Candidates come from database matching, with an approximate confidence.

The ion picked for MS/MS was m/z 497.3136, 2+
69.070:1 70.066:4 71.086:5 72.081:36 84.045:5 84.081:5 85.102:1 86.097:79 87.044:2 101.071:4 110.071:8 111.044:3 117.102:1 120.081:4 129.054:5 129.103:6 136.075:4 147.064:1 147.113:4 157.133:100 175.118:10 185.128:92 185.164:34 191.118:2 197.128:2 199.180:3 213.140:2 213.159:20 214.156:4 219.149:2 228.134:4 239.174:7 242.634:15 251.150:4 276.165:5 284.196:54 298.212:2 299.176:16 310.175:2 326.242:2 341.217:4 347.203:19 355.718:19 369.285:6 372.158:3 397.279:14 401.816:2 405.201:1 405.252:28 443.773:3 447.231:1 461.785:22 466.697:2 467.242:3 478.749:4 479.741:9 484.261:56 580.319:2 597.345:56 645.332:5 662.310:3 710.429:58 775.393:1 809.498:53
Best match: AIVLLHATR
Match confidence: almost certain, 99%
Calculated monoisotopic mass: 992.6131 Da
Matched intensity: 84%
Backbone bonds with an ion: 7 of 8
Precursor neutral mass: 992.613 Da
Specificity: one end was not made by the enzyme
Order taken from the database: A1-I2
Assignments: 72.08 = imm V, 86.10 = imm L/I, 110.07 = imm H, 157.13 = a2, 175.12 = y1, 185.13 = b2, 185.16 = internal-IV-28, 213.16 = internal-IV, 242.63 = y4^2+, 251.15 = internal-LH, 276.17 = y2, 284.20 = b3, 299.18 = y5^2+, 326.24 = internal-IVL, 347.20 = y3, 355.72 = y6^2+, 369.29 = a4, 397.28 = b4, 405.25 = y7^2+, 484.26 = y4, 580.32 = y5-17, 597.35 = y5, 710.43 = y6, 809.50 = y7

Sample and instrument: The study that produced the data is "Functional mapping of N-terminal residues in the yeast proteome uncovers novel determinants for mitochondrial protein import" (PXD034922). The biological material was derived from Saccharomyces cerevisiae. The study tests whether N-terminal acetyltransferases NatA, NatB and NatC bind translating ribosomes that make specific sets of proteins, especially mitochondrial precursors for NatC. Protein A-tagged catalytic subunits (Ard1p, Nat3p, Mak3p) were immunoprecipitated by selective translating ribosome affinity purification, with an untagged strain as control. Co-purified proteins were identified by label-free LC-MS/MS in two independent experiments. Digested with trypsin. Fragmentation was carried out by HCD, with Q Exactive as the instrument.